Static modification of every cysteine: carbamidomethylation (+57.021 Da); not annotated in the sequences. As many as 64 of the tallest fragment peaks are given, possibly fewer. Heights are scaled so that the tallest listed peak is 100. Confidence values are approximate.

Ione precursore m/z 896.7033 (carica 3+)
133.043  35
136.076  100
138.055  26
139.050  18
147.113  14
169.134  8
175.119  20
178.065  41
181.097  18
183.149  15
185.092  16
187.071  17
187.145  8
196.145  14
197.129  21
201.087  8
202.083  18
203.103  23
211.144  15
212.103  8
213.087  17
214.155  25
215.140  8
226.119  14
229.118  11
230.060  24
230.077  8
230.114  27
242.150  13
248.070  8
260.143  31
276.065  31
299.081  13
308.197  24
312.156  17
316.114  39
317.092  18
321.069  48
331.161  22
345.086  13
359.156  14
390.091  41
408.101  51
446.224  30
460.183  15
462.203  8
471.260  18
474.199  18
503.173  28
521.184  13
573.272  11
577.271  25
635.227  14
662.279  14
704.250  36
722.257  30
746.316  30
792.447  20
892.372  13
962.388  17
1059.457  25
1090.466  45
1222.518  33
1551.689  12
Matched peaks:
m/z 133.043: a1
m/z 136.076: imm. Y
m/z 185.092: y2-18
m/z 203.103: y2
m/z 308.197: internal PPL
m/z 316.114: internal DAE
m/z 321.069: b2
m/z 331.161: internal KN[Deamidated]S
m/z 390.091: b3-18
m/z 408.101: b3
m/z 446.224: y4
m/z 462.203: internal MKN[Deamidated]S
m/z 471.260: internal PPLY
m/z 503.173: b4-18
m/z 521.184: b4
m/z 577.271: y5
m/z 635.227: b5
m/z 704.250: b6-18
m/z 722.257: b6
m/z 746.316: internal PPLYCD
m/z 892.372: y8
Proposed peptide: CCSINSPPLYCDSEIDAEMKN[Deamidated]SP
Estimated confidence: fairly confident, 90%
Other possibilities: none in contention
Mods: deamidation on N21
Chemical formula: C109H170N28O43S4
Calculated mass: 2687.0859 Da
Share of listed intensity explained: 46%
Bond coverage: 9 of 22
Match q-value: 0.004
Protein: Vitamin D-binding protein (GC, F6T0P6)
Species: Equus caballus

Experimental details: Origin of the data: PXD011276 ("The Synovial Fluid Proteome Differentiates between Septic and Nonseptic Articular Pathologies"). Sample organism: Equus caballus. Recorded for this sample: material: synovial fluid; health: healthy; collection: post mortem, abattoir; extract: ProteoMiner low-abundance protein enrichment, on-bead tryptic digest. Digestion: trypsin. These spectra were measured on Q Exactive.